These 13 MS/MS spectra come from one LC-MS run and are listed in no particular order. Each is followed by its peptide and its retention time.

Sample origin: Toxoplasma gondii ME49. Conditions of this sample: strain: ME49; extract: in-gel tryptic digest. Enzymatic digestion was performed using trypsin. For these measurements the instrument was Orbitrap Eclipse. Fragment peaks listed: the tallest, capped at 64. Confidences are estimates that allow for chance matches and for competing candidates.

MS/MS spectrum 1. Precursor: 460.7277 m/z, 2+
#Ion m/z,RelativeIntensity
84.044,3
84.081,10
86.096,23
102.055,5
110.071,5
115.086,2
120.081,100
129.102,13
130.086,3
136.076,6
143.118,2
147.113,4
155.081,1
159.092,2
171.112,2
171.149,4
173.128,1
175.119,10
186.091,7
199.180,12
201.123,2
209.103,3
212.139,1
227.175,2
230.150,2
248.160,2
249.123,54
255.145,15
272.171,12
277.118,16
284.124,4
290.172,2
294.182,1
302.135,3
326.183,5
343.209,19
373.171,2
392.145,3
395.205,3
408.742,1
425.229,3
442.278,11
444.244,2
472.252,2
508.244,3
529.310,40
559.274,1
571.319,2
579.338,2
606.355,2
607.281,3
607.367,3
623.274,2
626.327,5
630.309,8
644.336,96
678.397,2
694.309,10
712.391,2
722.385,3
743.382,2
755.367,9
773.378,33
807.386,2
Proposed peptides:
* FEDSVAPR, 99%
Annotation: 84.044: E-H2O immonium | 102.055: E immonium | 120.081: F immonium | 143.118: internal VA-CO | 171.112: internal VA | 175.119: y1 | 249.123: a2 | 255.145: y2-NH3 | 272.171: y2 | 277.118: b2 | 284.124: internal DSV-H2O | 302.135: internal DSV | 326.183: y3-NH3 | 343.209: y3 | 373.171: internal DSVA | 392.145: b3 | 442.278: y4 | 529.310: y5 | 626.327: y6-H2O | 644.336: y6 | 755.367: y7-H2O | 773.378: y7
tR = 22.1 min

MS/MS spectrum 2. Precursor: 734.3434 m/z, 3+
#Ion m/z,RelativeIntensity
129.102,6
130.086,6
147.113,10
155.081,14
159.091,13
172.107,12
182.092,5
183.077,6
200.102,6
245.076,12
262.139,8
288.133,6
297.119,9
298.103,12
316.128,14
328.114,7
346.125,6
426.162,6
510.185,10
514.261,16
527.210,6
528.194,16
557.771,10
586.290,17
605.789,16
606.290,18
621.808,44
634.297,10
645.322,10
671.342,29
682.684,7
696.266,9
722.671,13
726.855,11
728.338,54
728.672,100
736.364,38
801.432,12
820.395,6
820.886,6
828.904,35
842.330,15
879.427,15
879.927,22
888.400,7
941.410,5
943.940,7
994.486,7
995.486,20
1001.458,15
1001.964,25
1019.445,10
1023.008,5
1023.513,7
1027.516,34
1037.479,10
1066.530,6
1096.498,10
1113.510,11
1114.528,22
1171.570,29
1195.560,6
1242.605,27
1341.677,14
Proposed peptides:
* QADETWEVAGSPERPTGQDK, 99%
Annotation: 129.102: y1-H2O | 130.086: y1-NH3 | 147.113: y1 | 159.091: W immonium | 172.107: a2 | 182.092: b2-H2O | 183.077: b2-NH3 | 200.102: b2 | 245.076: internal DE | 262.139: y2 | 288.133: internal TW | 297.119: b3-H2O | 298.103: b3-NH3 | 316.128: internal WE | 328.114: internal DET-H2O | 346.125: internal DET | 426.162: b4-H2O | 514.261: y9++ | 527.210: b5-H2O | 528.194: b5-NH3 | 557.771: y10++ | 586.290: y11++ | 621.808: y12++ | 645.322: y6 | 671.342: y13++ | 726.855: y14-H2O++ | 728.338: prec-H2O+++ | 728.672: prec-NH3+++ | 801.432: y7 | 820.395: y15-NH3++ | 828.904: y15++ | 842.330: b7-H2O | 879.427: y16++ | 879.927: y16++ 13C | 941.410: b8-H2O | 943.940: y17++ | 1001.458: y18++ | 1001.964: y18++ 13C | 1019.445: b19-NH3++ | 1027.516: y9 | 1171.570: y11 | 1242.605: y12 | 1341.677: y13
tR = 40.2 min

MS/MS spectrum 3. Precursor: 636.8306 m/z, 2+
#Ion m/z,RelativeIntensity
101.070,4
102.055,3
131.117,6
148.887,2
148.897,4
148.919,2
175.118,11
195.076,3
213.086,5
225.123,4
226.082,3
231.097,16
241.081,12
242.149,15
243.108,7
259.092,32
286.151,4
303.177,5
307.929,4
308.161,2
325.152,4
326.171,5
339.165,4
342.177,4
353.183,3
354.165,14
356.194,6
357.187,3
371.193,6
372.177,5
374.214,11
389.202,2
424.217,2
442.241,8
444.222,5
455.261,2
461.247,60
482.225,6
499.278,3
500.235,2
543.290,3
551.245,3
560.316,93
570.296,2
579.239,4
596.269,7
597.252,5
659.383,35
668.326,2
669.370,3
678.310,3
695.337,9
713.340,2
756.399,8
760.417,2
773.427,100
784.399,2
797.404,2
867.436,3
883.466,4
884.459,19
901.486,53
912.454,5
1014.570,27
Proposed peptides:
* EELQNVVSAQR, 99%
Annotation: 101.070: Q immonium | 102.055: a1 | 175.118: y1 | 231.097: a2 | 241.081: b2-H2O | 242.149: internal LQ | 243.108: internal QN | 259.092: b2 | 286.151: y2-NH3 | 303.177: y2 | 342.177: internal QNV | 353.183: internal ELQ-H2O | 354.165: b3-H2O | 356.194: internal LQN | 357.187: y3-NH3 | 371.193: internal ELQ | 372.177: b3 | 374.214: y3 | 442.241: y8-H2O++ | 444.222: y4-NH3 | 455.261: internal LQNV | 461.247: y4 | 482.225: b4-H2O | 499.278: y9-NH3++ | 500.235: b4 | 543.290: y5-NH3 | 560.316: y5 | 596.269: b5-H2O | 597.252: b5-NH3 | 659.383: y6 | 695.337: b6-H2O | 713.340: b6 | 756.399: y7-NH3 | 773.427: y7 | 883.466: y8-H2O | 884.459: y8-NH3 | 901.486: y8 | 1014.570: y9
tR = 37.5 min

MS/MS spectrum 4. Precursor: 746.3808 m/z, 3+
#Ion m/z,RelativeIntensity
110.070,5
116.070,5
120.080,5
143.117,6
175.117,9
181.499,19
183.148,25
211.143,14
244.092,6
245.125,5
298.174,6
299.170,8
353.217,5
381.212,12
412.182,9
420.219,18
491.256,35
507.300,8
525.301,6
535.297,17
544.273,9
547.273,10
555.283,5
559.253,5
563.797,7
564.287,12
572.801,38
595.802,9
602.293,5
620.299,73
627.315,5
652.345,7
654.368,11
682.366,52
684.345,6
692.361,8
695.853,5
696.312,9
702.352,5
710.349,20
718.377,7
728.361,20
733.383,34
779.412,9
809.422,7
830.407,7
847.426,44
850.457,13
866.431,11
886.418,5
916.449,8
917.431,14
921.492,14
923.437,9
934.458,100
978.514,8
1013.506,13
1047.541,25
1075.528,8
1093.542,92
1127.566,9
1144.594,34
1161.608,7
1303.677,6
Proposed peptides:
* GLQVHFPAAGDPLSNLEASASR, 99%
Annotation: 110.070: H immonium | 120.080: F immonium | 143.117: a2 | 175.117: y1 | 183.148: internal PL-CO | 211.143: internal PL | 244.092: internal AGD | 245.125: y2-NH3 | 298.174: internal PLS | 299.170: b3 | 381.212: b4-NH3 | 412.182: internal PAAGD | 420.219: y4 | 491.256: y5 | 507.300: a5 | 525.301: internal PLSNL | 535.297: b5 | 547.273: b11++ | 563.797: y11-H2O++ | 564.287: y11-NH3++ | 572.801: y11++ | 595.802: b12++ | 602.293: y6-H2O | 620.299: y6 | 652.345: b13++ | 654.368: a6 | 682.366: b6 | 695.853: b14++ | 733.383: y7 | 779.412: b7 | 809.422: b16++ | 847.426: y8 | 850.457: b8 | 916.449: y9-H2O | 917.431: y9-NH3 | 921.492: b9 | 934.458: y9 | 978.514: b10 | 1047.541: y10 | 1075.528: b11-H2O | 1093.542: b11 | 1127.566: y11-NH3 | 1144.594: y11 | 1303.677: b13
tR = 86.3 min

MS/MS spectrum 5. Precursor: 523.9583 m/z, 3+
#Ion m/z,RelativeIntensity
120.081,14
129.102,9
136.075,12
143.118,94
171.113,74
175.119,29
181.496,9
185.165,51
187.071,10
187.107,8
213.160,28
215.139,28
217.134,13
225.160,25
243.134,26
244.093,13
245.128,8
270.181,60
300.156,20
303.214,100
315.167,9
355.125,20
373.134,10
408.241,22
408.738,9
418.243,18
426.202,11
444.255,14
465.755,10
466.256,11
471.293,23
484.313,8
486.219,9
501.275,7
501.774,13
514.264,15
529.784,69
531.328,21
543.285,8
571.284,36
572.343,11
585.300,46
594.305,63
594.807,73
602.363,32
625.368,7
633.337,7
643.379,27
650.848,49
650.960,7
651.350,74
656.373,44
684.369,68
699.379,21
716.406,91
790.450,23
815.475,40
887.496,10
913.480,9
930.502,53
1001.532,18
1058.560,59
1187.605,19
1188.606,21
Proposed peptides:
* GLVLEGADVNALDKR, 99%
Annotation: 143.118: a2 | 171.113: b2 | 175.119: y1 | 185.165: internal LV-CO | 187.071: internal EG | 213.160: internal LV | 215.139: internal LE-CO | 243.134: internal LE | 244.093: internal GAD | 270.181: b3 | 300.156: internal LEG | 303.214: y2 | 373.134: internal EGAD | 408.241: y7++ | 418.243: y3 | 465.755: y8++ | 466.256: y8++ 13C | 501.275: y9++ | 529.784: y10++ | 531.328: y4 | 585.300: y11-H2O++ | 594.305: y11++ | 594.807: y11++ 13C | 602.363: y5 | 650.848: y12++ | 651.350: y12++ 13C | 699.379: y6-NH3 | 716.406: y6 | 815.475: y7 | 913.480: y8-NH3 | 930.502: y8 | 1001.532: y9 | 1058.560: y10 | 1187.605: y11 | 1188.606: y11 13C
tR = 62.6 min

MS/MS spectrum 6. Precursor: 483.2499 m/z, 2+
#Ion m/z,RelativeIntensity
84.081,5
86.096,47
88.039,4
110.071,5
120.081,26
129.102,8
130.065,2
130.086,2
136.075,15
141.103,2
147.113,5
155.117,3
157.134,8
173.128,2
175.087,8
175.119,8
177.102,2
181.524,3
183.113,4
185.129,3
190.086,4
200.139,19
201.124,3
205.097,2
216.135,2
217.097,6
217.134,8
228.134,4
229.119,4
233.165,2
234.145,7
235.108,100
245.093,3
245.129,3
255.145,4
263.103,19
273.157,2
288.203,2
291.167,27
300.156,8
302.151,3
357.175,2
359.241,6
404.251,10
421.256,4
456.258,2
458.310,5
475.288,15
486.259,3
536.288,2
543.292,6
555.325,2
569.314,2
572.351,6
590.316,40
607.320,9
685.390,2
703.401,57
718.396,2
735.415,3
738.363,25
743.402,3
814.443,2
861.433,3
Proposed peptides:
* DFLDAIGSK, 99%
Annotation: 84.081: K-NH3 immonium | 86.096: L/I immonium | 88.039: a1 | 120.081: F immonium | 129.102: y1-H2O | 130.086: y1-NH3 | 147.113: y1 | 157.134: internal AI-CO | 185.129: internal AI | 201.124: internal LD-CO | 216.135: y2-H2O | 229.119: internal LD | 234.145: y2 | 235.108: a2 | 245.093: b2-H2O | 263.103: b2 | 273.157: y3-H2O | 291.167: y3 | 300.156: internal LDA | 357.175: internal DAIG | 404.251: y4 | 475.288: y5 | 590.316: y6 | 685.390: y7-H2O | 703.401: y7
Probable second peptide in the scan: NIMADVFR (2+, m/z 483.25): 175.119: y1 | 228.134: b2 | 421.256: y3 | 536.288: y4 | 607.320: y5 | 738.363: y6
tR = 69.8 min

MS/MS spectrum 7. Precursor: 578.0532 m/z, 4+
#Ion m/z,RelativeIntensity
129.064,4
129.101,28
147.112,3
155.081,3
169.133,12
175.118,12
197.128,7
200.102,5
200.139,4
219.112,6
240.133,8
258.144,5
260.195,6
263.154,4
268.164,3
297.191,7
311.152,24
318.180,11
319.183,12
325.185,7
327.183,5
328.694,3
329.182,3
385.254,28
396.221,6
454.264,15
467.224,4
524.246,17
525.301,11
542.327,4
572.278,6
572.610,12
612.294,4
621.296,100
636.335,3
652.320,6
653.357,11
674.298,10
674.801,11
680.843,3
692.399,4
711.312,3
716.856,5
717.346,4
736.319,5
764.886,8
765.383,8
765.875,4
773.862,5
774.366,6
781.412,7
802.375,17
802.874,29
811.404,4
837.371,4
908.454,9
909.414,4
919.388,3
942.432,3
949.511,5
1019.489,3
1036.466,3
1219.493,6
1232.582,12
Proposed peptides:
* KEPVAQQPAKPVQATDPGYER, 99%
Annotation: 155.081: internal PG | 169.133: internal PV-CO | 175.118: y1 | 197.128: internal PV | 200.102: internal AQ | 200.139: internal AK | 240.133: b2-H2O | 258.144: b2 | 263.154: b5++ | 268.164: internal PVA | 297.191: internal PAK | 311.152: y5++ | 318.180: b6-H2O++ | 325.185: internal PVQ | 327.183: b6++ | 396.221: internal PVAQ | 454.264: b4 | 467.224: y3 | 524.246: y4 | 525.301: b5 | 612.294: internal PVQATD | 621.296: y5 | 636.335: b6-NH3 | 653.357: b6 | 680.843: y12++ | 736.319: y6 | 764.886: y14++ | 765.383: y14++ 13C | 781.412: b7 | 837.371: y7 | 949.511: b9 | 1036.466: y9 | 1232.582: y11
tR = 24.5 min

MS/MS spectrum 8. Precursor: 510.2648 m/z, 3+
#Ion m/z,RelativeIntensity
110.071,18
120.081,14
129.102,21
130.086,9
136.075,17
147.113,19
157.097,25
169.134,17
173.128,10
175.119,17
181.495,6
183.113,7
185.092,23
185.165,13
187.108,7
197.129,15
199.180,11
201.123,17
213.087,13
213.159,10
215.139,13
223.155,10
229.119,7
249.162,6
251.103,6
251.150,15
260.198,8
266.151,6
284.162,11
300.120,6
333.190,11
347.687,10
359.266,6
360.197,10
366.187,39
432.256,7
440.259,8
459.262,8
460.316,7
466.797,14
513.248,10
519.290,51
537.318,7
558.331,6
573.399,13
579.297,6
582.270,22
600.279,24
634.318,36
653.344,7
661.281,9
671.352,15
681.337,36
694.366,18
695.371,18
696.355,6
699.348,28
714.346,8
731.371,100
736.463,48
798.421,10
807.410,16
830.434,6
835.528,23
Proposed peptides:
* HLDFSVVPDSVASR, 99%
Annotation: 110.071: H immonium | 120.081: F immonium | 169.134: internal VP-CO | 175.119: y1 | 185.092: internal PD-CO | 187.108: internal SV | 197.129: internal VP | 201.123: internal LD-CO | 213.087: internal PD | 223.155: a2 | 229.119: internal LD | 251.150: b2 | 300.120: internal PDS | 333.190: y3 | 366.187: y7++ | 432.256: y4 | 513.248: b4 | 519.290: y5 | 582.270: b5-H2O | 600.279: b5 | 634.318: y6 | 671.352: a6 | 681.337: b6-H2O | 696.355: y13++ | 699.348: b6 | 714.346: y7-NH3 | 731.371: y7 | 798.421: b7 | 830.434: y8
tR = 66.8 min

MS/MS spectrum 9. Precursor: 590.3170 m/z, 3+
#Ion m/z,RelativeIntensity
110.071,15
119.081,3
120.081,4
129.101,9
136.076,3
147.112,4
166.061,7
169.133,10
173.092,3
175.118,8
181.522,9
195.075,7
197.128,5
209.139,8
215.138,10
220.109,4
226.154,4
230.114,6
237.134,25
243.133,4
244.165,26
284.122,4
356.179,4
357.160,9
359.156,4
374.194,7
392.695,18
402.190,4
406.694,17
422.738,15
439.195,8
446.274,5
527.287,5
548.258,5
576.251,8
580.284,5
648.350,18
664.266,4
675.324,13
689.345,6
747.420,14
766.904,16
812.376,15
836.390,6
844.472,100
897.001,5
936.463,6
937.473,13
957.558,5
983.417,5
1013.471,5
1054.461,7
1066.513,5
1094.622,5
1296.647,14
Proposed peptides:
* VHHVSDHLPVC[Carbamidomethyl]VTIR, 99%
Annotation: 110.071: H immonium | 169.133: internal PV-CO | 175.118: y1 | 197.128: internal PV | 209.139: a2 | 215.138: internal TI | 237.134: b2 | 356.179: b3-H2O | 357.160: internal PVC[Carbamidomethyl] | 374.194: b3 | 406.694: b7++ | 422.738: y7++ | 439.195: internal HVSD | 648.350: y5 | 675.324: b6 | 747.420: y6 | 766.904: y13++ | 812.376: b7 | 844.472: y7 | 957.558: y8 | 1094.622: y9
tR = 40.6 min

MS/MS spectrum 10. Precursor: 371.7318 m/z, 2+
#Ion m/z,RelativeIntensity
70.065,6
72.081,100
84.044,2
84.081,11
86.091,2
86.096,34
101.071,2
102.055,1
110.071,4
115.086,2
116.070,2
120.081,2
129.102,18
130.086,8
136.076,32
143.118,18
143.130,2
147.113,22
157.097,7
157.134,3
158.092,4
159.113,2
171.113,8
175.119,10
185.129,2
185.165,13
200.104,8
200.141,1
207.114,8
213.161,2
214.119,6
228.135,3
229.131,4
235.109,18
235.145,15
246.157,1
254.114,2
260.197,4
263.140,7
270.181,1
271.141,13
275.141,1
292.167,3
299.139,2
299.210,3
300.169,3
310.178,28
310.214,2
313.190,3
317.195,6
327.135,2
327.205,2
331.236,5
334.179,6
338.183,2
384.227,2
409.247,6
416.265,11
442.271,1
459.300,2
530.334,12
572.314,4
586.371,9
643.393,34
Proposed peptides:
* VGGLVAAR, 99%
Annotation: 72.081: V immonium | 86.096: L/I immonium | 129.102: a2 | 143.118: internal GL-CO | 157.097: b2 | 158.092: y1-NH3 | 171.113: internal GL | 175.119: y1 | 185.165: internal LV-CO | 213.161: internal LV | 214.119: b3 | 228.135: internal GGL | 229.131: y2-NH3 | 246.157: y2 | 270.181: internal GLV | 299.210: a4 | 300.169: y3-NH3 | 317.195: y3 | 327.205: b4 | 416.265: y4 | 586.371: y6 | 643.393: y7
tR = 18.9 min

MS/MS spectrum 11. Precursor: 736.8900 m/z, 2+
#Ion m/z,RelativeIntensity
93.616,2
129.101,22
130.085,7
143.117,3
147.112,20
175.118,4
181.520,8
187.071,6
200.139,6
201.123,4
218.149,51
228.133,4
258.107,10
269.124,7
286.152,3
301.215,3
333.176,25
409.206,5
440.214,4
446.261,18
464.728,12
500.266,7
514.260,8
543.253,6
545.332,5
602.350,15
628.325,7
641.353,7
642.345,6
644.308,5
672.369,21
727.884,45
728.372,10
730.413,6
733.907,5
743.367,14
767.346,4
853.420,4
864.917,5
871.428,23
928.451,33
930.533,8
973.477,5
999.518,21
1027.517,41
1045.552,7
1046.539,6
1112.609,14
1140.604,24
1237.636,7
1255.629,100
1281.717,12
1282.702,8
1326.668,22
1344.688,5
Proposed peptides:
* ERQETVQGVLDAK, 99%
Annotation: 129.101: y1-H2O | 130.085: y1-NH3 | 147.112: y1 | 187.071: internal DA | 200.139: y2-H2O | 201.123: y2-NH3 | 218.149: y2 | 228.133: internal VQ | 258.107: internal QE | 269.124: b2-NH3 | 286.152: b2 | 333.176: y3 | 446.261: y4 | 464.728: b8++ | 514.260: b9++ | 543.253: b4 | 545.332: y5 | 602.350: y6 | 628.325: b11++ | 644.308: b5 | 672.369: y12++ | 727.884: prec-H2O++ | 728.372: prec-NH3++ | 730.413: y7 | 743.367: b6 | 853.420: b7-H2O | 871.428: b7 | 928.451: b8 | 930.533: y9 | 999.518: a9 | 1027.517: b9 | 1112.609: a10 | 1140.604: b10 | 1237.636: b11-H2O | 1255.629: b11 | 1326.668: b12
tR = 32.8 min

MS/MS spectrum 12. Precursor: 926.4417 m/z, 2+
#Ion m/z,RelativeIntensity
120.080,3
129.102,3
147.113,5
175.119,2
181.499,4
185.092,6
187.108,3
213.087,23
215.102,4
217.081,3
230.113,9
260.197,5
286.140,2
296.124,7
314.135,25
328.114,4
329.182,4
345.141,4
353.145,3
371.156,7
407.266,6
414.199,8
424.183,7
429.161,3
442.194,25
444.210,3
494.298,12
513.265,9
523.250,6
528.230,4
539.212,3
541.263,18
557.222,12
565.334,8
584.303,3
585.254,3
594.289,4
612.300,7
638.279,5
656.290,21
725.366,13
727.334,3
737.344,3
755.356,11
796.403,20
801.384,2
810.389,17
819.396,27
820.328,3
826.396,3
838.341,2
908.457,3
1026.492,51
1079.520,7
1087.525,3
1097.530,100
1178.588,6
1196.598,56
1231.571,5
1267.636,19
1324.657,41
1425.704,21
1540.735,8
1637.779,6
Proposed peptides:
* VDPDTGAVATEAC[Carbamidomethyl]ASFLK, 99%
Annotation: 120.080: F immonium | 129.102: y1-H2O | 147.113: y1 | 185.092: internal DP-CO | 187.108: a2 | 213.087: internal DP | 215.102: b2 | 217.081: internal DT | 230.113: internal TGA | 260.197: y2 | 296.124: internal PDT-H2O | 314.135: internal PDT | 328.114: internal DPD | 329.182: internal TGAV | 345.141: internal DTGA | 371.156: internal PDTG | 407.266: y3 | 429.161: internal DPDT | 442.194: internal PDTGA | 494.298: y4 | 528.230: b5 | 541.263: internal PDTGAV | 565.334: y5 | 585.254: b6 | 638.279: b7-H2O | 656.290: b7 | 725.366: y6 | 737.344: b8-H2O | 755.356: b8 | 796.403: y7 | 810.389: y16-H2O++ | 819.396: y16++ | 826.396: b9 | 1026.492: y9 | 1079.520: y10-H2O | 1097.530: y10 | 1178.588: y11-H2O | 1196.598: y11 | 1267.636: y12 | 1324.657: y13 | 1425.704: y14 | 1540.735: y15 | 1637.779: y16
tR = 75.2 min

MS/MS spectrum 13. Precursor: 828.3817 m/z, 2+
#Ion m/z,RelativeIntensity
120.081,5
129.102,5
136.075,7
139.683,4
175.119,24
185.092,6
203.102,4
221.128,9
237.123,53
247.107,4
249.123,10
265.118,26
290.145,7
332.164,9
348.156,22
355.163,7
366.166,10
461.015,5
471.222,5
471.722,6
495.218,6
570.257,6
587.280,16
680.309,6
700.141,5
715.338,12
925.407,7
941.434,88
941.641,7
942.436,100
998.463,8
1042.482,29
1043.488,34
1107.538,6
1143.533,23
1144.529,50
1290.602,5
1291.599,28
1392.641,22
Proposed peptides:
* TYTFTTPEQPAEDR, 99%
Annotation: 120.081: F immonium | 136.075: Y immonium | 175.119: y1 | 185.092: internal TT-H2O | 203.102: internal TT | 221.128: internal TF-CO | 237.123: a2 | 247.107: b2-H2O | 249.123: internal TF | 265.118: b2 | 290.145: y2 | 348.156: b3-H2O | 355.163: internal PEQ | 366.166: b3 | 471.222: y8++ | 570.257: y5-NH3 | 587.280: y5 | 715.338: b6 | 941.434: b8 | 942.436: b8 13C | 1042.482: y9 | 1043.488: y9 13C | 1143.533: y10 | 1290.602: y11
tR = 49.2 min